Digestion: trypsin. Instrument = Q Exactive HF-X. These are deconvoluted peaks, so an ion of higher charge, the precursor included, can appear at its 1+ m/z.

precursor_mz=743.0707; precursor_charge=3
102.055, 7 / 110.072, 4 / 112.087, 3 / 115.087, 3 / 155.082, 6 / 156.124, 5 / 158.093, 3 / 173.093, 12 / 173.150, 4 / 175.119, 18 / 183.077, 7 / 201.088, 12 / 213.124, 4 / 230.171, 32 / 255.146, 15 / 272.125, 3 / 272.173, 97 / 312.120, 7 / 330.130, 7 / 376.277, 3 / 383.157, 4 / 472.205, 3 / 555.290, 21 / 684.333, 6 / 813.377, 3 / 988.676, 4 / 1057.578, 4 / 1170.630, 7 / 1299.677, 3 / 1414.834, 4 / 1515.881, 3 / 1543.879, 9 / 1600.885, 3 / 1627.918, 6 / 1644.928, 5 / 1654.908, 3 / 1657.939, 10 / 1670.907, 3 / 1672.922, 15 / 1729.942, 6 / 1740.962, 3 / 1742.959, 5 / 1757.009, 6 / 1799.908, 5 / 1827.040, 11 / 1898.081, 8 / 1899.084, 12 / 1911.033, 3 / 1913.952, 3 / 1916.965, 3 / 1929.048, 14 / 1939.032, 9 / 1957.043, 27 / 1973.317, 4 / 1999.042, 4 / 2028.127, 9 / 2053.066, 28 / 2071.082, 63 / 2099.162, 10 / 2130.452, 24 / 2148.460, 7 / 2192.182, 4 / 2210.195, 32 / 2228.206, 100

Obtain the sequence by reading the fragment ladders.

For precursor m/z 743.0707 and charge 3+: neutral mass 2226.190 Da.

Stepping through the y ions from the C-terminus, beginning from water plus a proton (19.018):
y1 175.119: +156.101 = R
y2 272.173: +97.054 = P
y 555.290: +283.117 = a gap that may be P + W (this step gives no order)
y 684.333: +129.043 = E
y 813.377: +129.044 = E
y 1170.630: +357.253 = K(+229.16)
y 1299.677: +129.047 = E
y 1827.040: +527.363 = a gap, not read here
y 1898.081: +71.041 = A
How far from the last y ion to MH+? 329.12 = a gap, not read here

Here is the b series, read from the N-terminus and starting from a proton (1.007):
b2 201.088: +200.081 = a gap that may be A + E (this step gives no order)
b3 330.130: +129.042 = E
b5 472.205: +142.075 = perhaps A + A
b 1057.578: +585.373 = a gap, not read here
b 1414.834: +357.256 = K(+229.16)
b 1543.879: +129.045 = E
b 1672.922: +129.043 = E
b 1729.942: +57.020 = G

Across the two ladders, b 472.205 to the complement of y 1827.040: 71.04 = A
Across the two ladders, b 472.205 to the complement of y 1299.677: 456.32 = a gap that may be K(+229.16) + V (this step gives no order)
Across the two ladders, b 1729.942 to the complement of y 272.173: 226.09 = a gap that may be E + P (this step gives no order)

Result: <gap 200.081>EAA<gap 456.32>EK[+229.1629]EEG<gap 226.09>PR, incomplete where a mass is shown.

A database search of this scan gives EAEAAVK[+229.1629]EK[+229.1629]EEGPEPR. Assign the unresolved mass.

EA weighs 200.080, for the gap of 200.081.
VK[+229.1629] weighs 456.326, for the gap of 456.32.
PE weighs 226.095, for the gap of 226.09.
Whole peptide: calculated 2226.190 Da, measured 2226.190.

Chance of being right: 99%
Marked peaks:
mz,ion
102.055,a1
112.087,immonium R-17
155.082,int. GP
158.093,y1-17
173.093,a2
175.119,y1
183.077,b2-18
201.088,b2
230.171,intact tag
255.146,y2-17
272.125,int. AEA
272.173,y2
312.120,b3-18
330.130,b3
383.157,b4-18
472.205,b5
555.290,y5
684.333,y6
813.377,y7
1057.578,b8
1170.630,y8
1299.677,y9
1414.834,b9
1515.881,a10
1543.879,b10
1644.928,a11
1654.908,b11-18
1672.922,b11
1729.942,b12
1827.040,y12
1898.081,y13
1899.084,y13 isotope